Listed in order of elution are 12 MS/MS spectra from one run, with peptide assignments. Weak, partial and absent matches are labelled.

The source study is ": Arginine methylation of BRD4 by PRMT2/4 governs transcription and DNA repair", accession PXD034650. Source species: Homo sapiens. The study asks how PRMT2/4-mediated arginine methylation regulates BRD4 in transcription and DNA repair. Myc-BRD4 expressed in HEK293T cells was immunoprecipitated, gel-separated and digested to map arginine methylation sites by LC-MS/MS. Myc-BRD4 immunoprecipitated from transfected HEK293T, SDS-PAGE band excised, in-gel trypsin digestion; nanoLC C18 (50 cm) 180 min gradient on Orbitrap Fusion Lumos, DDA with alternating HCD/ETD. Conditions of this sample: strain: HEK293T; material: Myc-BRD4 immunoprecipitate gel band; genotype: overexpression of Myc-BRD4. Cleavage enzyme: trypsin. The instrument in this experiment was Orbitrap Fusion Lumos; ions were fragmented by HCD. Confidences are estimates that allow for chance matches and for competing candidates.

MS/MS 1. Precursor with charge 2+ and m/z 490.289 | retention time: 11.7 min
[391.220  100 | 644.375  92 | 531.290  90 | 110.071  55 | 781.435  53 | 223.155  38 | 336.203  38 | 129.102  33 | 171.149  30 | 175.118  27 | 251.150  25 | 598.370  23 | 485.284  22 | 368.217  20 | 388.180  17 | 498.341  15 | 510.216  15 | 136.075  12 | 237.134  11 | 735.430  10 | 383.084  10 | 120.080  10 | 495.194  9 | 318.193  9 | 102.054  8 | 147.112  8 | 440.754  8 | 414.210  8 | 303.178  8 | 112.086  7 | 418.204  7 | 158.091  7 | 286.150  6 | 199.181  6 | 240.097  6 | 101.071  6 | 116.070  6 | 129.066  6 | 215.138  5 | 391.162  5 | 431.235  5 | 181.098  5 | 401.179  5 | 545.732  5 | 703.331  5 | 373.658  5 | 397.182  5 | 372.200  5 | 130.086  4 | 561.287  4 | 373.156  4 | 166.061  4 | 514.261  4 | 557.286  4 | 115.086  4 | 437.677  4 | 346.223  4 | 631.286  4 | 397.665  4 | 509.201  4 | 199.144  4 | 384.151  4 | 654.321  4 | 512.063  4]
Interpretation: VVHIIQS[Formyl]R
Confidence: 0.85
Formula: C43H74N14O12; Monoisotopic mass: 978.5611 Da; Explained intensity: 63%
Fragment assignments: immonium Q = 101.071, immonium H = 110.071, immonium R-NH3 = 112.086, y1-NH3 = 158.091, a2 = 171.149, y1 = 175.118, b2 = 199.144, internal HI-CO = 223.155, internal VH = 237.134, internal HI = 251.150, b3-H2O = 318.193, b3 = 336.203, y6^2 = 391.220, y3-NH3 = 401.179, y3 = 418.204, y7^2 = 440.754, y4-NH3 = 514.261, y4 = 531.290, y5 = 644.375, y6 = 781.435

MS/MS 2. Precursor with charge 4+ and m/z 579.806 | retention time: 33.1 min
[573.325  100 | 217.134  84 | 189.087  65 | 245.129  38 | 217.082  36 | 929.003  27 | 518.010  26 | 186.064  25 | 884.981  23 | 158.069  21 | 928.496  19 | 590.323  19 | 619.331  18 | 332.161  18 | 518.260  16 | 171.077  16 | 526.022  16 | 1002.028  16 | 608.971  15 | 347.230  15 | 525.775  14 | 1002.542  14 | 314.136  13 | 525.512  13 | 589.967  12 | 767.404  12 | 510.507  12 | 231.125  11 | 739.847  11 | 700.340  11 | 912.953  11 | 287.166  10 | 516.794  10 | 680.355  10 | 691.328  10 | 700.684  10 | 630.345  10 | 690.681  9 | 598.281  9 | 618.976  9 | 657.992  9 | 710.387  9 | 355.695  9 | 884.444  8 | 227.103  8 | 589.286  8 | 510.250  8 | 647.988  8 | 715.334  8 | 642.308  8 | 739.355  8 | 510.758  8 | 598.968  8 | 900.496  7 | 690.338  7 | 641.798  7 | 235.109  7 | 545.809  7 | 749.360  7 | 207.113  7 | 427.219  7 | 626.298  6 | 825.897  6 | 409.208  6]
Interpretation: no reliable match

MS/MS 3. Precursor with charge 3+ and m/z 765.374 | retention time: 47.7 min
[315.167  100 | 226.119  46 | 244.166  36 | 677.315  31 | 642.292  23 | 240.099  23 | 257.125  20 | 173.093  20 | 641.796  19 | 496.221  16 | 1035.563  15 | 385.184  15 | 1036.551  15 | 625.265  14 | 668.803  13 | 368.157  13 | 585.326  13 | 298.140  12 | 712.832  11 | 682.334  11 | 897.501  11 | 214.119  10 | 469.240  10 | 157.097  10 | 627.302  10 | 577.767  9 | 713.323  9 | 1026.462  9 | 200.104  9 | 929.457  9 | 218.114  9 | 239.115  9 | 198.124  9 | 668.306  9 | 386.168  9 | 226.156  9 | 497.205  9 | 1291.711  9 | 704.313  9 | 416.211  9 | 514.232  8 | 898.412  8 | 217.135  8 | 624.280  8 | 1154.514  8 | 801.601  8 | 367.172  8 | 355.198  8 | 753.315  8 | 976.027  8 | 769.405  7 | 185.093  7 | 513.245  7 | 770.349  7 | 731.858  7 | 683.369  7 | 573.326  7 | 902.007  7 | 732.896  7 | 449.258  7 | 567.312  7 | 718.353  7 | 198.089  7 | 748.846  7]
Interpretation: QEQQQQQQQQAAAVAAAATPQA
Confidence: 0.90
Formula: C93H152N32O36; Monoisotopic mass: 2293.1047 Da; Explained intensity: 42%; Specificity: one end was not made by the enzyme
Fragment assignments: y2-H2O = 200.104, internal AAA = 214.119, y2 = 218.114, b2-H2O = 240.099, y3-NH3 = 298.140, y3 = 315.167, b3-H2O = 368.157, internal QQQ = 385.184, b3 = 386.168, y4 = 416.211, y5-H2O = 469.240, b4-H2O = 496.221, b4-NH3 = 497.205, internal QQQQ = 513.245, b4 = 514.232, b5-H2O = 624.280, b5-NH3 = 625.265, b5 = 642.292, b6-NH3 = 753.315, b6 = 770.349, b7 = 898.412, b8 = 1026.462, b9 = 1154.514

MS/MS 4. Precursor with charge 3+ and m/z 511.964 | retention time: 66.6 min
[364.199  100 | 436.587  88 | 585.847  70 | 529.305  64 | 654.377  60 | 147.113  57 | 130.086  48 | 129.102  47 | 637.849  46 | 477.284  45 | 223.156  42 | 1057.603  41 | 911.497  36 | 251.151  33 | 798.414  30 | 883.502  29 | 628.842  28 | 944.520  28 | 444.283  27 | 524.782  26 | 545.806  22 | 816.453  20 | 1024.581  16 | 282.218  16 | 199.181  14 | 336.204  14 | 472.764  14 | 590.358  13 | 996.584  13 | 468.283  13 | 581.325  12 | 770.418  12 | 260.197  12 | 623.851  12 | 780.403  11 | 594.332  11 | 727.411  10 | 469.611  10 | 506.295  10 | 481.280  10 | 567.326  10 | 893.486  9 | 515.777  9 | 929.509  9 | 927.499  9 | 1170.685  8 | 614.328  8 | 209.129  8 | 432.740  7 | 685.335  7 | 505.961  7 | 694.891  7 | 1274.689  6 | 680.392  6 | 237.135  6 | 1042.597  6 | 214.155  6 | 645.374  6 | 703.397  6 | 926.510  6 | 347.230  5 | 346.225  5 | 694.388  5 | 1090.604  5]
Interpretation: [Formyl]-VVHIIQSREPSLK
Confidence: 0.90
Formula: C68H116N20O20; Monoisotopic mass: 1532.8675 Da; Explained intensity: 74%
Fragment assignments: y1-H2O = 129.102, y1-NH3 = 130.086, y1 = 147.113, b2-H2O = 209.129, internal HI-CO = 223.156, internal VH = 237.135, internal HI = 251.151, y2 = 260.197, a3 = 336.204, y3 = 347.230, b3 = 364.199, y11^3 = 436.587, y4 = 444.283, y12^3 = 469.611, y8^2 = 472.764, b4 = 477.284, b8^2 = 481.280, prec-H2O^3 = 505.961, prec-H2O^3 M+1 = 506.295, y9^2 = 529.305, b9^2 = 545.806, y10^2 = 585.847, b10^2 = 594.332, b11-H2O^2 = 628.842, b11^2 = 637.849, y11-H2O^2 = 645.374, y11^2 = 654.377, b12^2 = 694.388, b12^2 M+1 = 694.891, y7 = 816.453, y8-H2O = 926.510, y8-NH3 = 927.499, y8 = 944.520, y9 = 1057.603, b9 = 1090.604, y10 = 1170.685, b11 = 1274.689

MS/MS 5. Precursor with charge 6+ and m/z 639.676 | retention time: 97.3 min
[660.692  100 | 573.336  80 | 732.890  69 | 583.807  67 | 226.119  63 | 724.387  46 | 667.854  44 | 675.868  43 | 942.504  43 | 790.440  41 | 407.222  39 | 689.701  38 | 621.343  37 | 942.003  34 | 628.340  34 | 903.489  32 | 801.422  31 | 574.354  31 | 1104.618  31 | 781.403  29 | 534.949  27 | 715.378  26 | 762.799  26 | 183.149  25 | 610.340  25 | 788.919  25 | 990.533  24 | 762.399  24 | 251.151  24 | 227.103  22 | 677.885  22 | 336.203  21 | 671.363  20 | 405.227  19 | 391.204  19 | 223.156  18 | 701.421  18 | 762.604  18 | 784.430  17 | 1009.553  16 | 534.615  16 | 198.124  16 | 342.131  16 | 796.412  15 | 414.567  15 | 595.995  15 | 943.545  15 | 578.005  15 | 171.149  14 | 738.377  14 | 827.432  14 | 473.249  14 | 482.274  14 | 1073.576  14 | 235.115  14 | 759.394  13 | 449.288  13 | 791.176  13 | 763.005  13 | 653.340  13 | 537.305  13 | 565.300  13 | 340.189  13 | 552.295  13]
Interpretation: VVHIIQSREPSLKNSNPDEIEIDFET[Formyl]LKPSTLR
Confidence: 0.40
Fragment assignments: a2 = 171.149, b3 = 336.203, internal PDE = 342.131, y10^3 = 407.222, b4 = 449.288, y5 = 573.336, y30^6 = 583.807, y10^2 = 610.340, y11^2 = 667.854, y6 = 701.421, b19^3 = 715.378, y12^2 = 724.387, y13^2 = 788.919, b17-NH3^2 = 942.003, b17-NH3^2 M+1 = 942.504, y8 = 943.545

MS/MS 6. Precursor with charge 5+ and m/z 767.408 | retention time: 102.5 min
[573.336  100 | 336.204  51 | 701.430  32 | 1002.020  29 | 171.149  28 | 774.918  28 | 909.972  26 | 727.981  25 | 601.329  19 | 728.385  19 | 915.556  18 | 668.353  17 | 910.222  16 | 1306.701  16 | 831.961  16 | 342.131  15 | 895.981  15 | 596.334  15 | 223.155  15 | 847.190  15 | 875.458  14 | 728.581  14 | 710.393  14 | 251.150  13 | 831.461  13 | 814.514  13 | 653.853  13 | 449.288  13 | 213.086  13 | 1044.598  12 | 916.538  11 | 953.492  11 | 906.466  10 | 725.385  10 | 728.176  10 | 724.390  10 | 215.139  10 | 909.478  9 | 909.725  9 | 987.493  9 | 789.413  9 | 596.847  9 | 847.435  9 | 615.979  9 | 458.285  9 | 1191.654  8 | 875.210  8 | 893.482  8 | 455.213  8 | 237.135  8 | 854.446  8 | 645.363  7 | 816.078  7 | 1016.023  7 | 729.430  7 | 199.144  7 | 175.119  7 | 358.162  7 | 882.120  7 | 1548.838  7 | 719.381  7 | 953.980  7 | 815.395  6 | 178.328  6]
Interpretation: VVHIIQAREPSLRDSN[Deamidated]PEEIEIDFETLKPSTLR
Confidence: 0.65
Close rivals: VVHIIQ[Deamidated]AREPSLRDSNPEEIEIDFETLKPSTLR [0.20]
Fragment assignments for the leading candidate: a2 = 171.149, y1 = 175.119, b2 = 199.144, internal N[Deamidated]P = 213.086, internal TL = 215.139, internal HI-CO = 223.155, internal VH = 237.135, internal HI = 251.150, b3 = 336.204, internal N[Deamidated]PE = 342.131, internal EID = 358.162, b4 = 449.288, y8^2 = 458.285, y5 = 573.336, y10^2 = 596.334, y11^2 = 653.853, y6 = 701.430, y12^2 = 710.393, y13^2 = 774.918, y7 = 814.514, y14^2 = 831.461, y14^2 M+1 = 831.961, y15^2 = 895.981, y8 = 915.556, y9 = 1044.598, y11 = 1306.701, y13 = 1548.838

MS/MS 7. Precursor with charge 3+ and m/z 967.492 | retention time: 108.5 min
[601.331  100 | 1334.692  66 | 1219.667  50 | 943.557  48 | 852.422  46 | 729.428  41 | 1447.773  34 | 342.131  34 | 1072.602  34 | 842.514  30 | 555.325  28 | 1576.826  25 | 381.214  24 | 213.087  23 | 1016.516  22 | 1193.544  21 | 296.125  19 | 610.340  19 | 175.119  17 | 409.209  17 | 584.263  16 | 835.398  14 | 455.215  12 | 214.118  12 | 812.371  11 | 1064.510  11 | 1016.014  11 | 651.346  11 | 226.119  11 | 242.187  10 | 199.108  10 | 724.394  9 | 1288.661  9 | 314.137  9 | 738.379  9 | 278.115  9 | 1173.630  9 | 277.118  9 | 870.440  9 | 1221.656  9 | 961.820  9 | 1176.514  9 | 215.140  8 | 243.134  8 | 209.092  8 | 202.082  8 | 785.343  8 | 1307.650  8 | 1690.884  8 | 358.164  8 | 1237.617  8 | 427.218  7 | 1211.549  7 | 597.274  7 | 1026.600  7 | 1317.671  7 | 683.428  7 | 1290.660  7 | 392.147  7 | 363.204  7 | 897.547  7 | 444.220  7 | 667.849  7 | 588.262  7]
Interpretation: EPSLKNSNPDEIEIDFETLKPS[Formyl]TLR
Confidence: 0.55
Close rivals: EPSLKNSNPDEIEIDFETLKPST[Formyl]LR [0.35]
Too few site-determining ions to place the modification firmly.
Fragment assignments for the leading candidate: y1 = 175.119, a2 = 199.108, internal NS = 202.082, b2-H2O = 209.092, internal PD = 213.087, internal TL = 215.140, internal LK = 242.187, internal EI = 243.134, internal FE = 277.118, b3-H2O = 296.125, b3 = 314.137, internal PDE = 342.131, internal DEI = 358.164, internal DFE = 392.147, b4-H2O = 409.209, b4 = 427.218, internal KNSN = 444.220, internal PDEI = 455.215, b11-H2O^2 = 597.274, y5 = 601.331, y10^2 = 610.340, b6-H2O = 651.346, y11^2 = 667.849, y12^2 = 724.394, y6 = 729.428, b7-H2O = 738.379, y7 = 842.514, b8-H2O = 852.422, b8 = 870.440, y8 = 943.557, prec-NH3^3 = 961.820, y17^2 = 1016.014, y17^2 M+1 = 1016.516, b10-H2O = 1064.510, y9 = 1072.602, b11-H2O = 1193.544, b11 = 1211.549, y10 = 1219.667, y21^2 = 1237.617, y11-NH3 = 1317.671, y11 = 1334.692, y12 = 1447.773, y13 = 1576.826

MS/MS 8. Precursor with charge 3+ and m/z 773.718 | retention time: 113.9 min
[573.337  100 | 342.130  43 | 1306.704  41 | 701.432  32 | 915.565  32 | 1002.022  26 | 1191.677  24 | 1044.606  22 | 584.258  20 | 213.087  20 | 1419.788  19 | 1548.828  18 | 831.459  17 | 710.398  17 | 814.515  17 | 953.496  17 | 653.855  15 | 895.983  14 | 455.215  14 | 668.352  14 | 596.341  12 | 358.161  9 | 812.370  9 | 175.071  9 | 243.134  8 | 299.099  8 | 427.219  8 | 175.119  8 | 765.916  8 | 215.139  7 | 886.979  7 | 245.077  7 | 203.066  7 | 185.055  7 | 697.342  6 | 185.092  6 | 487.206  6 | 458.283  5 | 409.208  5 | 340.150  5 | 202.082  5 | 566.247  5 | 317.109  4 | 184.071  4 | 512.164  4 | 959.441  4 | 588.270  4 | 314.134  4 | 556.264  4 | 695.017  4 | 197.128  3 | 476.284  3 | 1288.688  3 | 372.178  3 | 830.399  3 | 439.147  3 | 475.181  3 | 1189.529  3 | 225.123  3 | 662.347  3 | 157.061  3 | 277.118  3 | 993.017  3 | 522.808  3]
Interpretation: NSN[Deamidated]PDEIEIDFETLKPSTLR
Confidence: 0.70
Close rivals: N[Deamidated]SNPDEIEIDFETLKPSTLR [0.25]
Too few site-determining ions to place the modification firmly.
Fragment assignments for the leading candidate: internal SN[Deamidated]-CO = 175.071, y1 = 175.119, b2-H2O = 184.071, b2-NH3 = 185.055, internal PS = 185.092, internal TL-H2O = 197.128, b2 = 202.082, internal SN[Deamidated] = 203.066, internal N[Deamidated]P = 213.087, internal TL = 215.139, internal EI-H2O = 225.123, internal EI = 243.134, internal DE = 245.077, internal FE = 277.118, b3-H2O = 299.099, b3 = 317.109, internal DEI-H2O = 340.150, internal PDE = 342.130, internal DEI = 358.161, internal EIE = 372.178, internal PDEI = 455.215, y8^2 = 458.283, y4 = 476.284, internal DEIE = 487.206, b5-NH3 = 512.164, y9^2 = 522.808, y5 = 573.337, internal PDEIE = 584.258, y10^2 = 596.341, y11^2 = 653.855, y17^3 = 668.352, internal PDEIEI = 697.342, y6 = 701.432, y12^2 = 710.398, y13-H2O^2 = 765.916, y7 = 814.515, y14^2 = 831.459, y15-H2O^2 = 886.979, y15^2 = 895.983, y8 = 915.565, y16^2 = 953.496, y17-H2O^2 = 993.017, y17^2 = 1002.022, y9 = 1044.606, y10 = 1191.677, y11-H2O = 1288.688, y11 = 1306.704, y12 = 1419.788, y13 = 1548.828

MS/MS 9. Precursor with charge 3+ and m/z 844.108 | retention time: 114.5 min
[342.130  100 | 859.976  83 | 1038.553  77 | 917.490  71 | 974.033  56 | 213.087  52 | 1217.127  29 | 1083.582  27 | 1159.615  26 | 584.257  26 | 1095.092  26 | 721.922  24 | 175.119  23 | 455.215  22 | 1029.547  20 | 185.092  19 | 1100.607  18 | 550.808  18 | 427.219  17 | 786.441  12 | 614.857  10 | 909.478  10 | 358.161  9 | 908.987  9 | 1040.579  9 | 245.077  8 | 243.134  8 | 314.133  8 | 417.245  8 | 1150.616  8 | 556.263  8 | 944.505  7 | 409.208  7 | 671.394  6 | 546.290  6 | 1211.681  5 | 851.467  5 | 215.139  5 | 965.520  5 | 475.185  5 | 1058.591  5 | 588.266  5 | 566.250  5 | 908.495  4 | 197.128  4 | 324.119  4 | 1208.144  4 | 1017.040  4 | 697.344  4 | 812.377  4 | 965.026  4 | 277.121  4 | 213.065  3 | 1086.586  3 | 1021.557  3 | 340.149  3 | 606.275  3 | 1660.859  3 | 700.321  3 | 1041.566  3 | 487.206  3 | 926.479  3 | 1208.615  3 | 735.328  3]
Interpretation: PDEIEIDFETLKPSTLRELER
Confidence: 0.99
Formula: C111H180N28O39; Monoisotopic mass: 2529.2962 Da; Explained intensity: 92%; Specificity: one end was not made by the enzyme
Fragment assignments: y1 = 175.119, a2 = 185.092, internal TL-H2O = 197.128, b2 = 213.087, internal TL = 215.139, internal EI = 243.134, internal DE = 245.077, internal FE = 277.121, a3 = 314.133, b3-H2O = 324.119, internal DEI-H2O = 340.149, b3 = 342.130, internal DEI = 358.161, y3 = 417.245, a4 = 427.219, b4 = 455.215, internal DEIE = 487.206, y4 = 546.290, y9^2 = 550.808, a5 = 556.263, b5-H2O = 566.250, b5 = 584.257, y10^2 = 614.857, y11^2 = 671.394, b6 = 697.344, y12^2 = 721.922, y13^2 = 786.441, b7 = 812.377, y14-NH3^2 = 851.467, y14^2 = 859.976, y15-H2O^2 = 908.495, y15-NH3^2 = 908.987, y15^2 = 917.490, y16-H2O^2 = 965.026, y16-NH3^2 = 965.520, y16^2 = 974.033, y17-H2O^2 = 1029.547, y17^2 = 1038.553, y9-NH3 = 1083.582, y18-NH3^2 = 1086.586, y18^2 = 1095.092, y9 = 1100.607, y19-H2O^2 = 1150.616, y19^2 = 1159.615, y20-NH3^2 = 1208.615, y10-NH3 = 1211.681, y20^2 = 1217.127

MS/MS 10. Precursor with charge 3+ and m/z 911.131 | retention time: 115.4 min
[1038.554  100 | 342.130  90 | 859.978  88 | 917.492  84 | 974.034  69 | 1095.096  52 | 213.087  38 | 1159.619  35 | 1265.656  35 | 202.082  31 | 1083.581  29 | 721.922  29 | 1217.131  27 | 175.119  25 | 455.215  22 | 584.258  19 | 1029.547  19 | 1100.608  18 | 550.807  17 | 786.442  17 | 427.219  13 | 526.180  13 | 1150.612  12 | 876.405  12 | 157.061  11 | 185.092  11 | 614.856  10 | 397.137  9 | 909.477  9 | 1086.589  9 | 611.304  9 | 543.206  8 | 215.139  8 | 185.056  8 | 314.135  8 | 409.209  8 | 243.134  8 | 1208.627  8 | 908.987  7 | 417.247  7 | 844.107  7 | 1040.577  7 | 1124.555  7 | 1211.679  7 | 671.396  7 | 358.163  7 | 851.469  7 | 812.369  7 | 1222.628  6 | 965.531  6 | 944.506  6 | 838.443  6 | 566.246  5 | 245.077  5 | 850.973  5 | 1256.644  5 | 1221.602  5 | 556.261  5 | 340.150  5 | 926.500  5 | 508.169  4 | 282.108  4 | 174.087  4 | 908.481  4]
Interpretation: SNPDEIEIDFETLKPSTLRELER
Confidence: 0.99
Formula: C118H191N31O43; Monoisotopic mass: 2730.3712 Da; Explained intensity: 88%; Specificity: one end was not made by the enzyme
Fragment assignments: a2 = 174.087, y1 = 175.119, b2-NH3 = 185.056, internal PS = 185.092, b2 = 202.082, internal PD = 213.087, internal TL = 215.139, internal EI = 243.134, internal DE = 245.077, b3-NH3 = 282.108, internal DEI-H2O = 340.150, internal PDE = 342.130, internal DEI = 358.163, b4-NH3 = 397.137, y3 = 417.247, internal PDEI = 455.215, b5-NH3 = 526.180, b5 = 543.206, y9^2 = 550.807, internal PDEIE = 584.258, y10^2 = 614.856, y11^2 = 671.396, y12^2 = 721.922, y13^2 = 786.442, y21^3 = 844.107, y14-H2O^2 = 850.973, y14-NH3^2 = 851.469, y14^2 = 859.978, y15-H2O^2 = 908.481, y15-H2O^2 M+1 = 908.987, y15^2 = 917.492, y16^2 = 974.034, y17-H2O^2 = 1029.547, y17^2 = 1038.554, y9-NH3 = 1083.581, y18-NH3^2 = 1086.589, y18^2 = 1095.096, y9 = 1100.608, y19-H2O^2 = 1150.612, y19^2 = 1159.619, y20-NH3^2 = 1208.627, y10-NH3 = 1211.679, y20^2 = 1217.131, y21-H2O^2 = 1256.644, y21^2 = 1265.656

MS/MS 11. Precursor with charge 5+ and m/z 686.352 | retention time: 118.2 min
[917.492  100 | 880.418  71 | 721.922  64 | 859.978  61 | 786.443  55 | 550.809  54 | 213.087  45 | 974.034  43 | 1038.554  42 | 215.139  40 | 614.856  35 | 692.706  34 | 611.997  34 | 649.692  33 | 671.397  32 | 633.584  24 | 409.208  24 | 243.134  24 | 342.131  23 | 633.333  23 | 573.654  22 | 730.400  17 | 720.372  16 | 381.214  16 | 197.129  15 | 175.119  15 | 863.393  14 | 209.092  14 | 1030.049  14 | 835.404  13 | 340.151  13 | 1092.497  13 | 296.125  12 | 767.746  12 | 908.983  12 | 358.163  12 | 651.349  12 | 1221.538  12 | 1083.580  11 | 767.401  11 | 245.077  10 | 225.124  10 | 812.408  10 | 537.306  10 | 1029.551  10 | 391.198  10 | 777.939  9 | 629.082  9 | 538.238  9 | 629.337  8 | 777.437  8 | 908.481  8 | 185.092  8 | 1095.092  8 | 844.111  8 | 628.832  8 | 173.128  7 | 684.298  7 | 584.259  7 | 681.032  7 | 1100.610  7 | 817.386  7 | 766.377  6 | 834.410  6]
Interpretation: EPSLKNS[Formyl]NPDEIEIDFETLKPSTLRELER
Confidence: 0.40
Fragment assignments: y1 = 175.119, internal PS = 185.092, internal TL-H2O = 197.129, b2-H2O = 209.092, internal PD = 213.087, internal TL = 215.139, internal EI-H2O = 225.124, internal EI = 243.134, internal DE = 245.077, b3-H2O = 296.125, internal DEI-H2O = 340.151, internal PDE = 342.131, internal DEI = 358.163, b4-H2O = 409.208, b5-H2O = 537.306, y9^2 = 550.809, y14^3 = 573.654, internal PDEIE = 584.259, y15^3 = 611.997, y10^2 = 614.856, y16^3 = 649.692, b6-H2O = 651.349, y11^2 = 671.397, y17^3 = 692.706, y12^2 = 721.922, y18^3 = 730.400, b7-H2O = 766.377, y13-H2O^2 = 777.437, y13-H2O^2 M+1 = 777.939, y13^2 = 786.443, y21^3 = 844.111, y14^2 = 859.978, b8-H2O = 880.418, y15-H2O^2 = 908.481, y15-NH3^2 = 908.983, y15^2 = 917.492, y16^2 = 974.034, y17-H2O^2 = 1029.551, y17-NH3^2 = 1030.049, y17^2 = 1038.554, y9-NH3 = 1083.580, b10-H2O = 1092.497, y18^2 = 1095.092, y9 = 1100.610, b11-H2O = 1221.538

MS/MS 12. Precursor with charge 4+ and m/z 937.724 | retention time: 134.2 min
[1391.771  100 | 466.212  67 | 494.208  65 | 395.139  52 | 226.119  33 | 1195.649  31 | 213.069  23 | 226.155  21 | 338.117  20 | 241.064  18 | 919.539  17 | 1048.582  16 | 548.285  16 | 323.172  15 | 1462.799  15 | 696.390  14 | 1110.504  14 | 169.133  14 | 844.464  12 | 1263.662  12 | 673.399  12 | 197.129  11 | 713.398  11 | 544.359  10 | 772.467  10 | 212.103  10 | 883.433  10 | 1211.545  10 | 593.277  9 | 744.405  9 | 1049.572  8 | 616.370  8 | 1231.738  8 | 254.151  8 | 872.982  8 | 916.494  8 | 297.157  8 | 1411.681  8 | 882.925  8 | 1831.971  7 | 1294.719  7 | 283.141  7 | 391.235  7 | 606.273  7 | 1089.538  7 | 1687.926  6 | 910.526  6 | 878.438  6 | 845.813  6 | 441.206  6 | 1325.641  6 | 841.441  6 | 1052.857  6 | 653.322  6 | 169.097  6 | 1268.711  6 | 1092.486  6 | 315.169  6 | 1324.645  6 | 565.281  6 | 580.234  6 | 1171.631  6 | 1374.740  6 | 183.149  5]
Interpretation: C[Pyro-carbamidomethyl]PPGVVPAC[Carbamidomethyl]HNSKDTVTISGPQAPVFEFVEQLRK
Confidence: 0.75
Fragment assignments: internal PA = 169.097, internal VP-CO = 169.133, internal VP = 197.129, a2 = 213.069, internal PQ = 226.119, b2 = 241.064, internal PGV = 254.151, internal GPQ = 283.141, internal PQA = 297.157, b3 = 338.117, b4 = 395.139, a5 = 466.212, b5 = 494.208, y4 = 544.359, a6 = 565.281, internal PAC[Carbamidomethyl]HN = 580.234, b6 = 593.277, y5 = 673.399, y11^2 = 696.390, y6 = 772.467, y14^2 = 844.464, y15^2 = 872.982, y16^2 = 916.494, y7 = 919.539, y8 = 1048.582, y9 = 1195.649, y10 = 1294.719, y11-NH3 = 1374.740, y11 = 1391.771, y12 = 1462.799, y14 = 1687.926, y16 = 1831.971